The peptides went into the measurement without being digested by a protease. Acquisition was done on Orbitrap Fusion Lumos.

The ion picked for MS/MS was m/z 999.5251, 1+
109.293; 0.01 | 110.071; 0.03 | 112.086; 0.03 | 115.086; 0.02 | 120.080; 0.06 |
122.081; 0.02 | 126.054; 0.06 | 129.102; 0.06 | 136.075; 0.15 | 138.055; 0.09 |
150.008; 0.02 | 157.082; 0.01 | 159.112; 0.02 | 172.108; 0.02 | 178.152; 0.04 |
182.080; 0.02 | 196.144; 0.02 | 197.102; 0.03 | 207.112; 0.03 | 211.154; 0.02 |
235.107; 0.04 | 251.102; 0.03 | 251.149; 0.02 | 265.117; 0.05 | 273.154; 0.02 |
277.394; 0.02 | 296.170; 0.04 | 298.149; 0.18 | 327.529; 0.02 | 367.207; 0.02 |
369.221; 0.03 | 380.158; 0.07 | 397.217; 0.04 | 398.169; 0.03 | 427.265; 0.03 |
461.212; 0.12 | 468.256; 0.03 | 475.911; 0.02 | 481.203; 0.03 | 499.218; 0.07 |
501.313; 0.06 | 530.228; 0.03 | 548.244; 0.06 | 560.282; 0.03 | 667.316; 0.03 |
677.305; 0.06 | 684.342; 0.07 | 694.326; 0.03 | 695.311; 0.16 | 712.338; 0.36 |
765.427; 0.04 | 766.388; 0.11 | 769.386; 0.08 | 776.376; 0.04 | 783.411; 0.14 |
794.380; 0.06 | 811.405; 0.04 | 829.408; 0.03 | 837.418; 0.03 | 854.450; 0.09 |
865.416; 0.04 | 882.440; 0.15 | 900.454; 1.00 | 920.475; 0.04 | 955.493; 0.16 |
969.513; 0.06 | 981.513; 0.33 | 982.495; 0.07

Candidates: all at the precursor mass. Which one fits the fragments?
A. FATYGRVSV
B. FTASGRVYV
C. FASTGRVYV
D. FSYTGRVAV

Choose D, FSYTGRVAV. Matching b and y ions: 1 for A, 1 for B, 1 for C and 8 for D.

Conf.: 0.99
Assignments:
ion	m/z
y_5	501.313
y_7 +YT	765.427
b_2 +FS	235.107
b_3 +Y	398.169
b_4 +T	499.218
b_6 +GR	712.338
b_7 +V	811.405
b_8 +A	882.440
y_4-NH3	427.265
b_4-H2O	481.203
b_6-H2O	694.326
b_6-NH3	695.311
b_7-NH3	794.380
b_8-NH3	865.416
a_2	207.112
a_6	684.342
a_7	783.411
a_8	854.450
precursor-H2O	981.513
precursor-NH3	982.495
immonium R-NH3	112.086
immonium F	120.080
immonium Y	136.075